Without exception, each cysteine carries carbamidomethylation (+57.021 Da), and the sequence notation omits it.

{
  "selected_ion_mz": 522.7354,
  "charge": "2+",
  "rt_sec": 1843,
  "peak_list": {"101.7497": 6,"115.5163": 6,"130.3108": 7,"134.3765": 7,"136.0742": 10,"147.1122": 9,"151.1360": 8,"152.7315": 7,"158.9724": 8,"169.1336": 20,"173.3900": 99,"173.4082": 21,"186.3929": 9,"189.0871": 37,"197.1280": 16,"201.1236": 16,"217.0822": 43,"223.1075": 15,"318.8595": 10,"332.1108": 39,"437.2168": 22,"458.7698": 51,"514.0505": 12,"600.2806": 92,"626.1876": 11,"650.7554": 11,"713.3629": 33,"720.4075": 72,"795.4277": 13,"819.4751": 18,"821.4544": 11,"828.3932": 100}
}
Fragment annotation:
* 437.22 = y3 +FDR
* 600.28 = y4 +Y
* 713.36 = y5 +I
* 828.39 = y6 +D
* 217.08 = b2 +SE
* 332.11 = b3 +D
* 189.09 = a2
* 136.07 = imm(Y)
Candidate peptides: {"SEDIYFDR": "99%"}
Theoretical neutral mass: 1043.4560 Da
Precursor mass error: +0.2 ppm
Backbone bonds with an ion: 4 of 7
Protein: Nucleotidyl transferase AbiEii toxin, Type IV TA system (FEAC_07680, A0A0D8FWN1)
Residues: 2-9

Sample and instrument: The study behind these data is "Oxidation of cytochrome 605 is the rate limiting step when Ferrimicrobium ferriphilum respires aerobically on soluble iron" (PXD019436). Species of origin: Ferrimicrobium acidiphilum DSM 19497. The sample: run type: fraction series; strain: DSM 19497; material: cells; fraction: basic reverse phase fraction 02. Digested with trypsin. The instrument in this experiment was Orbitrap Fusion; ions were fragmented by HCD.